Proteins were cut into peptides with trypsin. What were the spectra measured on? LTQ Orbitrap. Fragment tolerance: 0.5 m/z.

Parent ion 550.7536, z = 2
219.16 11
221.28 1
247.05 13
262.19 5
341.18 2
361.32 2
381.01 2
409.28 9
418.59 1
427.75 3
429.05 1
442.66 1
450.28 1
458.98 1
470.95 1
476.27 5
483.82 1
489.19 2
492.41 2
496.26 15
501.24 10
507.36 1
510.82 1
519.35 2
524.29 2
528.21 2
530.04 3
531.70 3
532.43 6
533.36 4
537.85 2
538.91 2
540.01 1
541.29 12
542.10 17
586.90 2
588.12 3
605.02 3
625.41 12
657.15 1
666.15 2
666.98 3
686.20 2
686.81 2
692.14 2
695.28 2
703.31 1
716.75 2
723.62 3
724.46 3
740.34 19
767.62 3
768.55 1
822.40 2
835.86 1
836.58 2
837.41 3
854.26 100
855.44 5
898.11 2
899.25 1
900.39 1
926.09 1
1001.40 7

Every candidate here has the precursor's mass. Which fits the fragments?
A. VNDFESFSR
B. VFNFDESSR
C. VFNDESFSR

C; VFNDESFSR. Matching b and y ions: 10 for A, 9 for B and 15 for C.

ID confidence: 99%
Ion assignments: y(2) = 262.19 | y(3) = 409.28 | y(4) = 496.26 | y(5) = 625.41 | y(6) = 740.34 | y(7) = 854.26 | y(7)^2+ = 427.75 | y(8) = 1001.40 | y(8)^2+ = 501.24 | b(2) = 247.05 | b(4) = 476.27 | y(7)-NH3 = 837.41 | a(2) = 219.16 | parent-H2O^2+ = 542.10 | y(7) 13C = 855.44